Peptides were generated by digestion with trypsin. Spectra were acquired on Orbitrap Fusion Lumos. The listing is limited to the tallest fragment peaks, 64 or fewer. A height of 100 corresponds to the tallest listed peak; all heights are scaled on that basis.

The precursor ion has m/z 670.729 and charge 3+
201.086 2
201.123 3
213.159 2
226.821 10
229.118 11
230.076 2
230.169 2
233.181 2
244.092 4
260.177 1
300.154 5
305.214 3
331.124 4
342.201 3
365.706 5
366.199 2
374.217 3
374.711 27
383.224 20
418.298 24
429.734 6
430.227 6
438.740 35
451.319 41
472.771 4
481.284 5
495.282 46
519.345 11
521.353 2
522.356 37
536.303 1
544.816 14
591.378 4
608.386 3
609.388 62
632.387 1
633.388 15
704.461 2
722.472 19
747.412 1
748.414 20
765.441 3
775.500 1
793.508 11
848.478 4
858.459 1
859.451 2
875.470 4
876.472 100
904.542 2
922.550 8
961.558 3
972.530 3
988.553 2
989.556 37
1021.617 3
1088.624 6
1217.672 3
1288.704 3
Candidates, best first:
- [+304.2071]-LTNDQIVEALSAK[+304.2071]: 0.99
Theoretical neutral mass: 2009.1654 Da; Matched intensity: 69%; Bonds covered: 12 of 12; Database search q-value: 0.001; Protein match: Large ribosomal subunit protein bL12 (rplL, Q6MJ06); Taxon: Bdellovibrio bacteriovorus; Specificity: one end was not made by the enzyme
Peaks accounted for: 201.086 is int EA, 201.123 is int LS, 213.159 is int IV, 229.118 is int VE, 230.076 is int ND, 244.092 is int DQ, 300.154 is int VEA, 305.214 is intact tag, 331.124 is int TND, 342.201 is int IVE, 418.298 is b1, 451.319 is y1, 519.345 is b2, 522.356 is y2, 591.378 is y3-H2O, 609.388 is y3, 633.388 is b3, 704.461 is y4-H2O, 722.472 is y4, 748.414 is b4, 775.500 is y5-H2O, 793.508 is y5, 848.478 is a5, 858.459 is b5-H2O, 859.451 is b5-NH3, 876.472 is b5, 904.542 is y6-H2O, 922.550 is y6, 961.558 is a6, 972.530 is b6-NH3, 989.556 is b6, 1021.617 is y7, 1088.624 is b7, 1217.672 is b8, 1288.704 is b9